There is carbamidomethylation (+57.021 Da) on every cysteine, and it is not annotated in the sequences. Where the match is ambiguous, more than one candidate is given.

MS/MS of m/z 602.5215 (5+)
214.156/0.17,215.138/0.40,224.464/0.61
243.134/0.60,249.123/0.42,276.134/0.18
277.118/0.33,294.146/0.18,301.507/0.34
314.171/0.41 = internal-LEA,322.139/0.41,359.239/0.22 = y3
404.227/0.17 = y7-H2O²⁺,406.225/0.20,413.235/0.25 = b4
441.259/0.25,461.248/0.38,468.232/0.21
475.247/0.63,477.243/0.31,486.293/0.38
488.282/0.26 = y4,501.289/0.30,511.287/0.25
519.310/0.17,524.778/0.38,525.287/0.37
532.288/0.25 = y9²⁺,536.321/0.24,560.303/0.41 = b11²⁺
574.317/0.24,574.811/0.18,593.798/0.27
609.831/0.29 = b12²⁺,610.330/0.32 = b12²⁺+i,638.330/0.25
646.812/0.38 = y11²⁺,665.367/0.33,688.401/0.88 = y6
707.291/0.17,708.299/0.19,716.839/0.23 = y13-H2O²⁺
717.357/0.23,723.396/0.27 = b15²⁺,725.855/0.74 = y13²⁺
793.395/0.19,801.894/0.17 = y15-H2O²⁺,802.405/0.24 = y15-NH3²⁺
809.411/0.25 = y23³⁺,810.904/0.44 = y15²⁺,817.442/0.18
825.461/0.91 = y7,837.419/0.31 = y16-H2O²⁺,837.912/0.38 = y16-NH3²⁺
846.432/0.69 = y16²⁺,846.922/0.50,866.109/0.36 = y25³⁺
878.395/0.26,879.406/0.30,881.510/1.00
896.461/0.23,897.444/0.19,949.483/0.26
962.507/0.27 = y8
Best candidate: AVLEAVGDRAHVVAGIGTNDTHHSIELAR [99%]
Modified residues: none
Formula: C128H210N42O42
Theoretical neutral mass: 3007.5588 Da
Explained intensity: 42%
Cleavages seen: 15 of 28
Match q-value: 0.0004
Stretches of unproven order: A1-E4, A5-V6, G7-H11, G17-T18, N19-D20, S24-I25, L27-R29

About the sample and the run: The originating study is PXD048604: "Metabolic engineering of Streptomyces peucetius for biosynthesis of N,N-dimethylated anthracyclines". Organism(s): Streptomyces peucetius subsp. caesius. For digestion, trypsin was used. How were the spectra acquired? On Q Exactive HF, using HCD.